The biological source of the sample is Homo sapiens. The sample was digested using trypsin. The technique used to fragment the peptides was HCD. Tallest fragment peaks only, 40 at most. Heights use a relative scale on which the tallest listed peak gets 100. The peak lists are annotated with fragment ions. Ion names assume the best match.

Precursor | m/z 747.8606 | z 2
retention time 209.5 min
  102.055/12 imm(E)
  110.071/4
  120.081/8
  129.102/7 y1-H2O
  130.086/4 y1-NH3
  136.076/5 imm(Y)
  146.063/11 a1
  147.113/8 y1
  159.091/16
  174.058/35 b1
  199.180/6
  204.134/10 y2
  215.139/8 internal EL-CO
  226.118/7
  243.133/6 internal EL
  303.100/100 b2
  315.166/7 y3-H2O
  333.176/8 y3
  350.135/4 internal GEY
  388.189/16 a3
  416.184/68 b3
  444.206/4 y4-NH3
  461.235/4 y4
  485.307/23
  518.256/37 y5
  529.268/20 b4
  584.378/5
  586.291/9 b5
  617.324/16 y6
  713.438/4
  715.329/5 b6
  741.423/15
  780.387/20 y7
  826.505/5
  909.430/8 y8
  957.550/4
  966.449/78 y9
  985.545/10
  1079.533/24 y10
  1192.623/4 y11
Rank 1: (ac)-MELLGEYVGQEGK [99%]
Mods: acetylation on the N-terminus
Mass error: -0.4 ppm
Bonds covered: 12 of 12
Source protein: EKC/KEOPS complex subunit GON7 (GON7, Q9BXV9)
Residues: 1-13
Protein's organism: Homo sapiens
Measured neutral mass: 1493.707 Da
Probably co-isolated: DTIARALPFWNEEIVPQIK [z=3] - y4 485.31, y5 584.38, b7 741.42, y7 826.51, b9 985.55